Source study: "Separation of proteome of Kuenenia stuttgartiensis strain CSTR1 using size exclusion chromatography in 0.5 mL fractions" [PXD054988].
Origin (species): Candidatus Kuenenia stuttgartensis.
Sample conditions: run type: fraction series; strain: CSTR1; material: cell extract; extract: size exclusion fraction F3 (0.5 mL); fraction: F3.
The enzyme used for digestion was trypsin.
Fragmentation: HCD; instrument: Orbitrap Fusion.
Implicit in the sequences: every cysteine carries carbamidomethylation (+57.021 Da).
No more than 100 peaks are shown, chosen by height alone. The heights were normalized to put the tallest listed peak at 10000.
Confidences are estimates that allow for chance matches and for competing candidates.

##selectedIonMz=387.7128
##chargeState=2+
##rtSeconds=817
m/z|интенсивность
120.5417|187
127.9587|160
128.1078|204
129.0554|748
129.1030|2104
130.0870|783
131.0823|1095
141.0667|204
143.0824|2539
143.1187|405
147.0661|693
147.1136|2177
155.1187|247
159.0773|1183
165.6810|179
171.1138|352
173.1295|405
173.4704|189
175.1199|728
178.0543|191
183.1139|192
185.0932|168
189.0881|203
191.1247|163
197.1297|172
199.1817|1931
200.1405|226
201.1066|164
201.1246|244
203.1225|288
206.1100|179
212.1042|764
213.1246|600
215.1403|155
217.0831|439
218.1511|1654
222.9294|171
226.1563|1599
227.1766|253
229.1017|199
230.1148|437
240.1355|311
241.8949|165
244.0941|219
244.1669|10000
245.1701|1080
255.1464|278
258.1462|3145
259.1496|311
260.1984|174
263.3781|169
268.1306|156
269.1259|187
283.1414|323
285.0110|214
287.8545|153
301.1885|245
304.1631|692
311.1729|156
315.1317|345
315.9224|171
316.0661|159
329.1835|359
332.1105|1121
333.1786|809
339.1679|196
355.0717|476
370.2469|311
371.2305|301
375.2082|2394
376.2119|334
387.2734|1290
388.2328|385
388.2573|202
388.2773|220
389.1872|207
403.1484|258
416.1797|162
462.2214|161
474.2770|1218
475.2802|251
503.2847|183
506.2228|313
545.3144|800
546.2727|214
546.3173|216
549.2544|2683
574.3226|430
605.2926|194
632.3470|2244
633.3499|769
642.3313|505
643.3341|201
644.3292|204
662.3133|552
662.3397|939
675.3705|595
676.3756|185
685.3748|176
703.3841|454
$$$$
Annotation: 147.1136 y1 +K | 244.1669 y2 +P | 375.2082 y3 +M | 474.2770 y4 +V | 545.3144 y5 +A | 632.3470 y6 +S | 703.3841 y7 +A | 143.0824 b2 +AA | 230.1148 b3 +S | 129.1030 y1-18 | 130.0870 y1-17 | 226.1563 y2-18 | 685.3748 y7-18 | 212.1042 b3-18 | 283.1414 b4-18 | 240.1355 internal SAV-18 | 258.1462 internal SAV | 329.1835 internal ASAV | 389.1872 internal SAVM | 245.1701 y2+i | 259.1496 internal SAV+i | 376.2119 y3+i | 475.2802 y4+i | 546.3173 y5+i | 633.3499 y6+i
Peptide candidates:
1) AASAVMPK (very high)
Elemental formula: C33H59N9O10S | Organism: Kuenenia stuttgartiensis | Neutral mass: 773.411 Da | Residues whose order the peaks leave open: none